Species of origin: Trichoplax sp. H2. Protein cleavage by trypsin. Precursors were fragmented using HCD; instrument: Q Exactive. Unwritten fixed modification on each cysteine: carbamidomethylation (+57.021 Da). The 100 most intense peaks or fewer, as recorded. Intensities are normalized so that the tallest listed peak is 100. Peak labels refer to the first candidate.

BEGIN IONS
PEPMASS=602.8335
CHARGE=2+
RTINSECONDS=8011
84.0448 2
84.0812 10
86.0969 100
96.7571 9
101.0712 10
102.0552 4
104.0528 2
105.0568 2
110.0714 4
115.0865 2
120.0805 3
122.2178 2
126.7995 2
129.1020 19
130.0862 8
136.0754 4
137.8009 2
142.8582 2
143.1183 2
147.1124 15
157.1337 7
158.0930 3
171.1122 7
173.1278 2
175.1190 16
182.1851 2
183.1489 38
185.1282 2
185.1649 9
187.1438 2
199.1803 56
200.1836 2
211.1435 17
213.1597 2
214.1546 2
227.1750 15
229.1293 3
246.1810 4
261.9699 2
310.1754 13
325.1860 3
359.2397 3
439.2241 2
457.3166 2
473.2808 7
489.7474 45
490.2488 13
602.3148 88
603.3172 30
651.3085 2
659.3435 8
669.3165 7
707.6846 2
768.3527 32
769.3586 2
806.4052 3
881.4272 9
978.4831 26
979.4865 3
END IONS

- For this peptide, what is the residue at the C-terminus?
  Lysine [K].

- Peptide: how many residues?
  Residue count: 10.

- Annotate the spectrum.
  y1 +K 147.11; y2 +Y 310.18; y6 768.35; y7 +I 881.43; y8 +P 978.48; y8(2+) 489.75; b2 +IL 227.18; y1-18 129.10; y1-17 130.09; a2 199.18; int LP-28 183.15; int LP 211.14; int PIN 325.19; int PINNTE 669.32; imm. E-18 84.04; imm. K-17 84.08; imm. L/I 86.10; imm. E 102.06; imm. Y 136.08; a2+i 200.18; y8(2+)+i 490.25; y6+i 769.36; y8+i 979.49

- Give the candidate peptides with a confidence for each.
  ILPINNTEYK (firm, 99%)

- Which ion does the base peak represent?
  m/z 86.0969 is assigned as imm. L/I, that is, the immonium ion of leucine or isoleucine.

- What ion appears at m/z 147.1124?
  The ion y1 gives the peak at m/z 147.1124; it corresponds to the last residue (K), charge 1+.